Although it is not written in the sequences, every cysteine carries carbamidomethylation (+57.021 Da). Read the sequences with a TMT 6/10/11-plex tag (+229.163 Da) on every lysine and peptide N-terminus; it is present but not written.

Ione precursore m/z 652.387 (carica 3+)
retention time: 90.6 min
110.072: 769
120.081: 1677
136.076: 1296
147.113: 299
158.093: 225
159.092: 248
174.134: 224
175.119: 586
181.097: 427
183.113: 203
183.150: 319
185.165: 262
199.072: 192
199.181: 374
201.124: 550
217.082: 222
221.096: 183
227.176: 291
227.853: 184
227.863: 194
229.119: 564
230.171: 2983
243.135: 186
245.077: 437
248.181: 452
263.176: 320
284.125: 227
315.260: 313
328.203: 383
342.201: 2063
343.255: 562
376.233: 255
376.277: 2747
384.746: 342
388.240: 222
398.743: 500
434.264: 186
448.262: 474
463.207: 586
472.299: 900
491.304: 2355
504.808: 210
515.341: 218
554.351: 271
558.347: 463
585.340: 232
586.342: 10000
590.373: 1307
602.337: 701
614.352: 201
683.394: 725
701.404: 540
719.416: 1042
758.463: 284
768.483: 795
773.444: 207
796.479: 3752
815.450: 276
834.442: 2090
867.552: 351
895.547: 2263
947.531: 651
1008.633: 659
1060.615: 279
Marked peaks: 376.277 [y1], 491.304 [y2], 590.373 [y3], 719.416 [y4], 834.442 [y5], 947.531 [y6], 1060.615 [y7], 343.255 [b1], 472.299 [b2], 586.342 [b3], 683.394 [b4], 796.479 [b5], 895.547 [b6], 1008.633 [b7], 701.404 [y4-18], 315.260 [a1], 558.347 [a3], 768.483 [a5], 867.552 [a6], 199.181 [internal LI-28], 201.124 [internal ID-28], 217.082 [internal DE-28], 227.176 [internal LI], 229.119 [internal ID], 245.077 [internal DE], 342.201 [internal LID], 230.171 [whole tag]
Peptide call: IENPLVLIDEVDK
Probability: 99%
Modifications: only the fixed ones
Share of listed intensity explained: 74%
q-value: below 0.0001
Species: Drosophila melanogaster
Observed mass: 1954.139 Da

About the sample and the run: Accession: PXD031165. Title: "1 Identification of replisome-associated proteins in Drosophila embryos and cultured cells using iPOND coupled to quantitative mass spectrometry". Origin (species): Drosophila melanogaster. Sample details: extract: iPOND streptavidin pull-down of EdU-labelled nascent chromatin; multiplexed conditions: EdU pulse and thymidine chase replicates. Digestion was done with trypsin. MS2 fragmentation method: HCD.